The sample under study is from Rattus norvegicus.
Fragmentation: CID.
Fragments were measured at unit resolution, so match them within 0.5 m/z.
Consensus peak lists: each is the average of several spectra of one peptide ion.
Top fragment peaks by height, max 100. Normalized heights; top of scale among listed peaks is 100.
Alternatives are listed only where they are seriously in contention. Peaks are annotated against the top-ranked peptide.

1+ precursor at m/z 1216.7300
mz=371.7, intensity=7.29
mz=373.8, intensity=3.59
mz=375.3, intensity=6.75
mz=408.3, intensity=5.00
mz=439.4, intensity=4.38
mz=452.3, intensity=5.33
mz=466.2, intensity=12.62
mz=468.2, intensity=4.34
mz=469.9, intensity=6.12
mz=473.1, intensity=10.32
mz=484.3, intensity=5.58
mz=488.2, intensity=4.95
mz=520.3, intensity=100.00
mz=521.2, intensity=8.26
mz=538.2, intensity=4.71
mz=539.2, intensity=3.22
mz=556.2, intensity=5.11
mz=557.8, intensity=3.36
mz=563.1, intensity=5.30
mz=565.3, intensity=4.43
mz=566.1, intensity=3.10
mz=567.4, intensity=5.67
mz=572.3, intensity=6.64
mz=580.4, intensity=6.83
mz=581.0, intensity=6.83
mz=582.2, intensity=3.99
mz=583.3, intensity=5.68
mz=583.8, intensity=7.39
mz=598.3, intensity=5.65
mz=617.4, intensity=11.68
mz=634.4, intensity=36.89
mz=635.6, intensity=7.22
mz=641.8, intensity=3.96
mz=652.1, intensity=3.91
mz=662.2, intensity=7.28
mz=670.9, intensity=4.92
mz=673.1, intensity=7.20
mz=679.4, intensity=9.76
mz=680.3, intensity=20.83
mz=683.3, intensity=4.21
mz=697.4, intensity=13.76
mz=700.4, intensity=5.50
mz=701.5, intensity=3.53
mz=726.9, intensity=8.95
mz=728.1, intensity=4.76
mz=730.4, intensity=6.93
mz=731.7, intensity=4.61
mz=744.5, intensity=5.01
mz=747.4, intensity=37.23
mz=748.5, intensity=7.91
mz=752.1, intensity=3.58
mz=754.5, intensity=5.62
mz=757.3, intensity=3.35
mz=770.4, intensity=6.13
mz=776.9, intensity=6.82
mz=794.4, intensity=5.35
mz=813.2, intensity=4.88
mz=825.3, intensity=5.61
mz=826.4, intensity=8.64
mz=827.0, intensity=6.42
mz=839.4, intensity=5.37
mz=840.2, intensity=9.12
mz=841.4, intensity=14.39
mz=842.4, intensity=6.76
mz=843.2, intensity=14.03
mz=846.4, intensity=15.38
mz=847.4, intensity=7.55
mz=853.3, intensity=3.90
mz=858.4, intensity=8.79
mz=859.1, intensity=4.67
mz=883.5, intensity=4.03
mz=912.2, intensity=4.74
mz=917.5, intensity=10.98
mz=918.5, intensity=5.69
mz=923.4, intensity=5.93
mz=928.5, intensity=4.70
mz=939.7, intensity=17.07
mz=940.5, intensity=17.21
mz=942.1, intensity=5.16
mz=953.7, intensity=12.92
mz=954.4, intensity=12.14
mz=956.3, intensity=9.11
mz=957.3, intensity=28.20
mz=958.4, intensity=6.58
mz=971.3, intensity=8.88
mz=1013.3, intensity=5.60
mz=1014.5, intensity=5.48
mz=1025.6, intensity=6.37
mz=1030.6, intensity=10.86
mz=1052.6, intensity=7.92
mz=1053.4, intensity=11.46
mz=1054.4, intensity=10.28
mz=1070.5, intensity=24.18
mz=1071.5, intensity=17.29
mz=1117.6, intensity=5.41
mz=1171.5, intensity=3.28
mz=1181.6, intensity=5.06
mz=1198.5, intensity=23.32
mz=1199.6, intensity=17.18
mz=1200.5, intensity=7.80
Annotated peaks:
y4 520.3
y4 isotope 521.2
y5 634.4
y5 isotope 635.6
b7-18 679.4
b7 697.4
y6 747.4
y6 isotope 748.5
y7 846.4
y7 isotope 847.4
y8 917.5
y8 isotope 918.5
y9 1030.6
b10 1070.5
b10 isotope 1071.5
Putative peptide: VSLAVLNPYIK
Certainty: 0.99
Modified residues: none; Elemental formula: C58H97N13O15; Theoretical neutral mass: 1215.7227 Da; Intensity explained: 33%; Bond coverage: 7 of 10; Protein match: ATP synthase peripheral stalk subunit OSCP, mitochondrial (Atp5po, Q06647); Location: 74-84; Species: Rattus norvegicus